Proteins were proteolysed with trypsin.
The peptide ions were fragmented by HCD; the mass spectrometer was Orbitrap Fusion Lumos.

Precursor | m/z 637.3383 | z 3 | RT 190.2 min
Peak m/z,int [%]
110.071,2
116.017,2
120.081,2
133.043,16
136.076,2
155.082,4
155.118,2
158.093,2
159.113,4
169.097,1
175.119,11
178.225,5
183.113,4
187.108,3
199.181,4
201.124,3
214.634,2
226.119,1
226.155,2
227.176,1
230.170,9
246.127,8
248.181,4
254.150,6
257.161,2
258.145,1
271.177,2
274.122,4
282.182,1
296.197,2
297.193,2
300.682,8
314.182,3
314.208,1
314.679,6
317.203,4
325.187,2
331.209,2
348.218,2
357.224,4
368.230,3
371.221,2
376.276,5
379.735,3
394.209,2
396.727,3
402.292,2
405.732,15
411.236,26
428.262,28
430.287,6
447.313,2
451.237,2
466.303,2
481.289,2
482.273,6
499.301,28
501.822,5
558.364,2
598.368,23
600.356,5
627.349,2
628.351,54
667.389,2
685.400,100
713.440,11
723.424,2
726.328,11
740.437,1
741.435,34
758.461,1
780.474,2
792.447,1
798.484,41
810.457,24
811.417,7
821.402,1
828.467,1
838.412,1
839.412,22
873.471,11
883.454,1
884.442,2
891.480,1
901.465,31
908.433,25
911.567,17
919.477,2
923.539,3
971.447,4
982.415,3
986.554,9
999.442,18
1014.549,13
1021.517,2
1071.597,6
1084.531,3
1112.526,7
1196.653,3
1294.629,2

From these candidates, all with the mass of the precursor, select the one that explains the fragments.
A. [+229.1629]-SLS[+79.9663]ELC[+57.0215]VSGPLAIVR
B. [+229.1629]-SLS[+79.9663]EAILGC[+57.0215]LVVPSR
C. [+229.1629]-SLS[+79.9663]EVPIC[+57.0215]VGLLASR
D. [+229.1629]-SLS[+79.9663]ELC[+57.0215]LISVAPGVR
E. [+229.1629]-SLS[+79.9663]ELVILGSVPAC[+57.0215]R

Answer: D
b and y ions matched in the spectrum: 8 for A, 4 for B, 5 for C, 16 for D and 6 for E.

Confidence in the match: 0.99
Annotation:
y7 685.400
b4-H3PO4 628.351
y8 798.484
b5-H3PO4 741.435
b6-H3PO4 901.465
y4 428.262
y5 499.301
y4-NH3 411.236
y6 598.368
b5 839.412
b6 999.442
y9 911.567
C(cam) immonium 133.043
b7-H3PO4 1014.549
y1 175.119
b4 726.328
tag ion 230.170
internal-LC[+57.0215]-CO 246.127
b7 1112.526
a5 811.417
b2 430.287
internal-PGV 254.150
y5-NH3 482.273
y10 1071.597
a6 971.447
internal-IS-H2O 183.113
internal-PG 155.082
b1 317.203
internal-LC[+57.0215] 274.122
internal-LI-CO 199.181
internal-SV-CO 159.113
internal-IS 201.124
a7 1084.531
internal-SV 187.108
y3-NH3 314.182
internal-LIS-H2O 296.197
y8-H2O 780.474
y4^2+ 214.634
y7-H2O 667.389
b9-H2O 1294.629
internal-VAPG 325.187
y1-NH3 158.093
y2-NH3 257.161
y3 331.209
a2 402.292
internal-APG 226.119
internal-AP 169.097
b5-H2O 821.402
internal-SVA 258.145
internal-LIS 314.208
internal-LI 227.176